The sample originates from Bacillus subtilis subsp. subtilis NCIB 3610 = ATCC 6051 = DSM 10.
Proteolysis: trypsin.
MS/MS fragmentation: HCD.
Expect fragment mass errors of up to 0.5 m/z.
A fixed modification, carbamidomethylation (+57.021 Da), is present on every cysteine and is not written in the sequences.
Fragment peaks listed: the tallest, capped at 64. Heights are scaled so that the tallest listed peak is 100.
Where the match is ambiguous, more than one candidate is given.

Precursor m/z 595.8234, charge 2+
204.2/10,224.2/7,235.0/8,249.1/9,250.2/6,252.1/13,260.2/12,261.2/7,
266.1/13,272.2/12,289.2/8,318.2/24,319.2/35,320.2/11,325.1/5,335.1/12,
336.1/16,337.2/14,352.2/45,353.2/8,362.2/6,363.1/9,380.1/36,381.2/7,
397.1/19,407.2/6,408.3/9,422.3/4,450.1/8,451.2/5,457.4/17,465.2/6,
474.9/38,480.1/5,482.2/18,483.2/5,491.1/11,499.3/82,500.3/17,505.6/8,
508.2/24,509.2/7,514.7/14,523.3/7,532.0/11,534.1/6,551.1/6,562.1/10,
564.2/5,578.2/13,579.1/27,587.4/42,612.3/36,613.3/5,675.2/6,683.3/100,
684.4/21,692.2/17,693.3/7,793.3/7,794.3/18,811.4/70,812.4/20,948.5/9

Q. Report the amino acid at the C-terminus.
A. R (arginine).

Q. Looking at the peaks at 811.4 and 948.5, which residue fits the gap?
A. Peak-to-peak difference 137.1; matches histidine (H), residue mass 137.1.

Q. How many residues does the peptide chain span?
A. Its length is 11 residues.

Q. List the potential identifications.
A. GANHQALPINR
Reliability: 0.99

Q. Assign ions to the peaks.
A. y6 at 683.3 | y4 at 499.3 | y7 at 811.4 | y8++ at 474.9 | y5 at 612.3 | b4 at 380.1 | b6 at 579.1 | b5 at 508.2 | y6 M+1 at 684.4 | y7 M+1 at 812.4 | y4-NH3 at 482.2 | b7 at 692.2 | y4 M+1 at 500.3 | y9++ at 532.0 | b5-NH3 at 491.1 | b6-NH3 at 562.1 | b4-NH3 at 363.1 | y8 at 948.5 | y2 at 289.2 | b7 M+1 at 693.3 | b4 M+1 at 381.2 | b5 M+1 at 509.2 | b7-NH3 at 675.2 | b4-H2O at 362.2 | a6 at 551.1 | y5 M+1 at 613.3 | a5 at 480.1 | y4-NH3 M+1 at 483.2

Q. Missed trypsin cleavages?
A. No, none.